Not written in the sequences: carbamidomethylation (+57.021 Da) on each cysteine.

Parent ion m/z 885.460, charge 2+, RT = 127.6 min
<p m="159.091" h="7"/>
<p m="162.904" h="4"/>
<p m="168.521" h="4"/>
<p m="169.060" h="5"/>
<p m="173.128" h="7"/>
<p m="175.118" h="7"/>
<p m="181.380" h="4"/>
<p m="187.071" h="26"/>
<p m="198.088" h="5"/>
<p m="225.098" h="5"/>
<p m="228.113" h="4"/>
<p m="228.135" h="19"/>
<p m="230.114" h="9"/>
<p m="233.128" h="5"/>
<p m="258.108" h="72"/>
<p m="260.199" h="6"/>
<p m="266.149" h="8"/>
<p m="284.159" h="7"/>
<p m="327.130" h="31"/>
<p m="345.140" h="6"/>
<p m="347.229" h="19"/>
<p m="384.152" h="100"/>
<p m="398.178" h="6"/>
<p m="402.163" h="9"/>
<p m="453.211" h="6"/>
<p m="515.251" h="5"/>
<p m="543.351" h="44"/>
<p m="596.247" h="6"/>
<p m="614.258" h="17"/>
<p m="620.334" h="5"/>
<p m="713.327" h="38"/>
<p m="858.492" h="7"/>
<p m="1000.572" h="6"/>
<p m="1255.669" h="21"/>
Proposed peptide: (fo)-SAASGIPYHSEVPVSLK - probable
PTMs: formylation on the N-terminus
Theoretical neutral mass: 1768.8996 Da
Explained intensity: 83%
Order not shown by the fragments: S1-A2, P7-H9, S10-V12, P13-V14, L16-K17
Matched peaks:
<p m="159.091" h="7"/> (unknown)
<p m="162.904" h="4"/> (unknown)
<p m="168.521" h="4"/> (unknown)
<p m="169.060" h="5"/> (b2-H2O+)
<p m="173.128" h="7"/> (unknown)
<p m="175.118" h="7"/> (unknown)
<p m="181.380" h="4"/> (unknown)
<p m="187.071" h="26"/> (b2+)
<p m="198.088" h="5"/> (unknown)
<p m="225.098" h="5"/> (int HS)
<p m="228.113" h="4"/> (unknown)
<p m="228.135" h="19"/> (unknown)
<p m="230.114" h="9"/> (a3+)
<p m="233.128" h="5"/> (unknown)
<p m="258.108" h="72"/> (b3+)
<p m="260.199" h="6"/> (y2+)
<p m="266.149" h="8"/> (int PVS-H2O)
<p m="284.159" h="7"/> (int PVS)
<p m="327.130" h="31"/> (b4-H2O+)
<p m="345.140" h="6"/> (b4+)
<p m="347.229" h="19"/> (y3+)
<p m="384.152" h="100"/> (b5-H2O+)
<p m="398.178" h="6"/> (unknown)
<p m="402.163" h="9"/> (b5+)
<p m="453.211" h="6"/> (int HSEV)
<p m="515.251" h="5"/> (b6+)
<p m="543.351" h="44"/> (y5+)
<p m="596.247" h="6"/> (unknown)
<p m="614.258" h="17"/> (int PYHSE)
<p m="620.334" h="5"/> (unknown)
<p m="713.327" h="38"/> (int PYHSEV)
<p m="858.492" h="7"/> (y8+)
<p m="1000.572" h="6"/> (unknown)
<p m="1255.669" h="21"/> (y11+)

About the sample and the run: Sampled organism(s): Mus musculus. Proteolysis was carried out with trypsin. How were the spectra acquired? On Q Exactive, using HCD.